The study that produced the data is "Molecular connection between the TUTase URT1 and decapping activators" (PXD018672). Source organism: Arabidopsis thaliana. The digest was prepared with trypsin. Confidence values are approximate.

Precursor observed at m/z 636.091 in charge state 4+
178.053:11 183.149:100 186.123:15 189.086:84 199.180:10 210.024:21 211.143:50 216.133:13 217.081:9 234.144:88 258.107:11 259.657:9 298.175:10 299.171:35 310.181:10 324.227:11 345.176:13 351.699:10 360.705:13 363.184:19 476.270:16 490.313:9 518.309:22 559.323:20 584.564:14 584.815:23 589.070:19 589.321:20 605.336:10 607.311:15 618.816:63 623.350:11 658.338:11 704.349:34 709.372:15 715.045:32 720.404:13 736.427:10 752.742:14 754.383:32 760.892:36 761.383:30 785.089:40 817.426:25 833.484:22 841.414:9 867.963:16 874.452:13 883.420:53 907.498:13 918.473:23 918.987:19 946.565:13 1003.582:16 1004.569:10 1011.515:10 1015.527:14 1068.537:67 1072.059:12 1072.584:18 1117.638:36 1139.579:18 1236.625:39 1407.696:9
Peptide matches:
1. TSPILGHTTLLGNPAGKEFMLESK (99%)
Backbone bonds with an ion: 20 of 23; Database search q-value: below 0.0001; Measured neutral mass: 2540.335 Da; Residues the ladder does not order: T1-S2, G12-N13, S23-K24
Explained peaks: 234.14 [y2] | 363.18 [y3] | 476.27 [y4] | 607.31 [y5] | 754.38 [y6] | 883.42 [y7] | 1011.52 [y8] | 1068.54 [y9] | 1139.58 [y10] | 1236.63 [y11] | 618.82 [y11^2+] | 1407.70 [y13] | 704.35 [y13^2+] | 760.89 [y14^2+] | 817.43 [y15^2+] | 867.96 [y16^2+] | 918.47 [y17^2+] | 658.34 [y18^3+] | 1015.53 [y19^2+] | 1072.06 [y20^2+] | 715.05 [y20^3+] | 752.74 [y21^3+] | 785.09 [y22^3+] | 589.07 [y22^4+] | 189.09 [b2] | 216.13 [y2-H2O] | 345.18 [y3-H2O] | 183.15 [internal PI-CO] | 186.12 [internal GK] | 211.14 [internal PI] | 217.08 [internal ES] | 298.18 [internal SPI] | 324.23 [internal PIL] | 518.31 [internal PILGH] | 589.32 [y22^4+ isotope]